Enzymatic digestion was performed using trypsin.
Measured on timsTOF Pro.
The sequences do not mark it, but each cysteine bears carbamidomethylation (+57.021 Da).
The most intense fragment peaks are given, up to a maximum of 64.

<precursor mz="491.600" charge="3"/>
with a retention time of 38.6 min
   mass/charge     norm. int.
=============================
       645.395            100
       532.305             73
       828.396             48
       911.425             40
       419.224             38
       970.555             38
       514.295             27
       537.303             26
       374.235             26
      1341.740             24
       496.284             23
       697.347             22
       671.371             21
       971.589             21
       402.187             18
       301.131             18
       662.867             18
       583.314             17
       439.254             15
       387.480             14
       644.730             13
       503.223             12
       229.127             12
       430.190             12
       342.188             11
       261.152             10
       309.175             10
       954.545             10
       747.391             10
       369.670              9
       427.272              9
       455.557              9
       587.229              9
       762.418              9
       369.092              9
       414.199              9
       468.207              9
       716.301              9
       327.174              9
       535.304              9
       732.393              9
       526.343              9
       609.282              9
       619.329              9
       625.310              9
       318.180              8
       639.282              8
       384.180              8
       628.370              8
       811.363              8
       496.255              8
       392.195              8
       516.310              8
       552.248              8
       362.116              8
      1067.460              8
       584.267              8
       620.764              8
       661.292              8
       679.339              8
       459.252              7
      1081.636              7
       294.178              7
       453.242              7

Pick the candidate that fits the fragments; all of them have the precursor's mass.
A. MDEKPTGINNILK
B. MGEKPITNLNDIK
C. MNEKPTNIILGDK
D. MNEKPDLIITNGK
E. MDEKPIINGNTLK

Final answer: D, MNEKPDLIITNGK. Ion types: b and y; matched: 3 for A, 3 for B, 4 for C, 9 for D and 4 for E.

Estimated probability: 99%
Labelled peaks: 318.180 -> y3, 419.224 -> y4, 439.254 -> int(PDLI), 503.223 -> b4, 514.295 -> y5-H2O, 532.305 -> y5, 628.370 -> y6-NH3, 645.395 -> y6, 662.867 -> y12-NH3²⁺, 671.371 -> y12²⁺, 811.363 -> b7-NH3, 828.396 -> b7, 970.555 -> y9, 1081.636 -> y10-NH3, 1341.740 -> y12